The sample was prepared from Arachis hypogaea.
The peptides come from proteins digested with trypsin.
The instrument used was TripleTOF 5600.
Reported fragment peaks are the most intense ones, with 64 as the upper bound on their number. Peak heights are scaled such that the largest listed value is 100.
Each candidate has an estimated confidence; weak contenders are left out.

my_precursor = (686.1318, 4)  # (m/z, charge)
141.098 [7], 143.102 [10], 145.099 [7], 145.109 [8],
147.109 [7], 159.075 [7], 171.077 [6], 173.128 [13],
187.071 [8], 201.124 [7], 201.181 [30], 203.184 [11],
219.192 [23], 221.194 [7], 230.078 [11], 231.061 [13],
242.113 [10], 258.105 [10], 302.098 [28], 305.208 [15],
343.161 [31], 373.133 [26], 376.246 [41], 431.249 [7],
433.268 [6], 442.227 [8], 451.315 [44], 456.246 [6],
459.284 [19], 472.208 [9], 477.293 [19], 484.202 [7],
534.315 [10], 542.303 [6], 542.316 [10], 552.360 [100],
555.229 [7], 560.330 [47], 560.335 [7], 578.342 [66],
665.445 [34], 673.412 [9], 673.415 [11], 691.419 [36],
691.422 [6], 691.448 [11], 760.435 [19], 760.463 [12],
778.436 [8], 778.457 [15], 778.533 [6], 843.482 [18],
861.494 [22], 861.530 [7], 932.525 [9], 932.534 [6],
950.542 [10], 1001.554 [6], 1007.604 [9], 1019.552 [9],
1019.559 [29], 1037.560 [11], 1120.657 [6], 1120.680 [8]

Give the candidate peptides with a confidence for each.
[+304.2054]-ATTLSTASIDDAAVINDLITK[+304.2054]
Conf.: 99%

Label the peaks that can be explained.
y1 (451.32), y2 (552.36), y3 (665.45), y4 (778.53), y6 (1007.60), y7 (1120.68), b1 (376.25), b2 (477.29), b3 (578.34), b4 (691.42), b5 (778.46), b7 (950.54), b8 (1037.56), b2-H2O (459.28), b3-H2O (560.34), b4-H2O (673.42), b5-H2O (760.44), b6-H2O (861.49), b7-H2O (932.53), b8-H2O (1019.56), internal AS (159.08), internal LS-CO (173.13), internal DA (187.07), internal LS (201.12), internal DD (231.06), internal DAA (258.11), internal DDA (302.10), internal IND (343.16), internal DDAA (373.13), internal VIND (442.23), internal INDL (456.25), cleaved tag (305.21)

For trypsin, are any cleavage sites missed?
The peptide contains none.

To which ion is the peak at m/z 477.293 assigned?
What appears at m/z 477.293 is b2, namely the first 2 residues (AT), charge 1+.

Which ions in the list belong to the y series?
y1, y2, y3, y4, y6 and y7.